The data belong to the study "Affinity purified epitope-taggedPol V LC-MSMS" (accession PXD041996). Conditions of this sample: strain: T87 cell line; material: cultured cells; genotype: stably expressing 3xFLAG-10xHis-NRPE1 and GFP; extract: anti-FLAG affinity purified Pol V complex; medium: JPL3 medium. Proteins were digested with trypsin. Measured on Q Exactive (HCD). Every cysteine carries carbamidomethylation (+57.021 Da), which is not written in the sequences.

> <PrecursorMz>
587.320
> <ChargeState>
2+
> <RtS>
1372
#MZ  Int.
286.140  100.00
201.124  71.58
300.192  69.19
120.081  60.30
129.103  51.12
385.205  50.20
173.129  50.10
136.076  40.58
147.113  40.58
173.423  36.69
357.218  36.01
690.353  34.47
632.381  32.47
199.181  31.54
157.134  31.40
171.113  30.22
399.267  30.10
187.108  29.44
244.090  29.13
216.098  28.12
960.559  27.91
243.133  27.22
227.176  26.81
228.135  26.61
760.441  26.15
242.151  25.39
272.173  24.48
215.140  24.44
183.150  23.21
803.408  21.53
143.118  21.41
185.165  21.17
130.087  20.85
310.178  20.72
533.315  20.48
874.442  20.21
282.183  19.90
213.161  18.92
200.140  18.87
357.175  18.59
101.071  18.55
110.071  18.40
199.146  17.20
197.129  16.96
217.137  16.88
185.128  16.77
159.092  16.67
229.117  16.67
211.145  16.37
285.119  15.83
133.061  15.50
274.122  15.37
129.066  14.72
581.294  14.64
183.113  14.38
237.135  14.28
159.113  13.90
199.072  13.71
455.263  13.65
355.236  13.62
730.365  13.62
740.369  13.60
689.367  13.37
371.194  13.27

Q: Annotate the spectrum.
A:
| m/z | ion |
|---|---|
| 129.10 | y1-H2O |
| 130.09 | y1-NH3 |
| 147.11 | y1 |
| 159.09 | Imm-W |
| 173.13 | a2 |
| 183.11 | b2-H2O |
| 201.12 | b2 |
| 282.18 | b3-H2O |
| 300.19 | b3 |
| 357.22 | y3-H2O |
| 689.37 | y6 |
| 803.41 | y7 |
| 874.44 | y8 |

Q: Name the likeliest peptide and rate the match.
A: LSVANGAWIDK (confident)

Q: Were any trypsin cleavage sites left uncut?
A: No missed cleavages.

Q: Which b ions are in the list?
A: b2 and b3.